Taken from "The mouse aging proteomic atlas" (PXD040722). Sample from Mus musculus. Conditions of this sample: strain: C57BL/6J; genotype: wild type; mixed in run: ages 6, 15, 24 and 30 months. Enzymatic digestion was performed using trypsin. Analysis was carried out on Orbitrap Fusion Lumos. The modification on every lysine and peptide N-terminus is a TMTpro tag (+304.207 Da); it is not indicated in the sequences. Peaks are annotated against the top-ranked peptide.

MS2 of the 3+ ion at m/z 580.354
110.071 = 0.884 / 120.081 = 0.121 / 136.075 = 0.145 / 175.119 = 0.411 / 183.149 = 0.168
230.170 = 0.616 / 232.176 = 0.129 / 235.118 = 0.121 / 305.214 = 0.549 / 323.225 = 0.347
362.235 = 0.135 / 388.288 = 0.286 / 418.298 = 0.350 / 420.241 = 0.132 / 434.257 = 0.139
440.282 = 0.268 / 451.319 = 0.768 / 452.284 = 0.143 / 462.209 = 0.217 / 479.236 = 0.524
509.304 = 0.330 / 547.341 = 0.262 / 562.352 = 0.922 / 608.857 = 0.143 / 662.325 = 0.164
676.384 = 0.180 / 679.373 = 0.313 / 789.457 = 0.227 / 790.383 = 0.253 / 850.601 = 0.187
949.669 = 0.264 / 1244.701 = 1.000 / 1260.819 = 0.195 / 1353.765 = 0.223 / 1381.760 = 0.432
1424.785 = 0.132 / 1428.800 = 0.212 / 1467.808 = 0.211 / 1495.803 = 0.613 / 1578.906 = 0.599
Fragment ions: y(1) = 175.119 | y(3) = 479.236 | y(6) = 790.383 | b(1) = 418.298 | b(2) = 850.601 | b(3) = 949.669 | b(6) = 1260.819 | y(3)-NH3 = 462.209 | intact tag = 305.214
Top candidate: IKVPVDW(+3.99)NR - 0.90
PTMs: oxidation to kynurenine on W7 | Chemical formula: C67[13C]14H133N17[15N]4O20 | Theoretical neutral mass: 1738.0387 Da | Intensity explained: 22% | Backbone bonds with an ion: 5 of 8 | Source protein: Plastin-2 (Lcp1, Q61233) | Protein positions: 433-441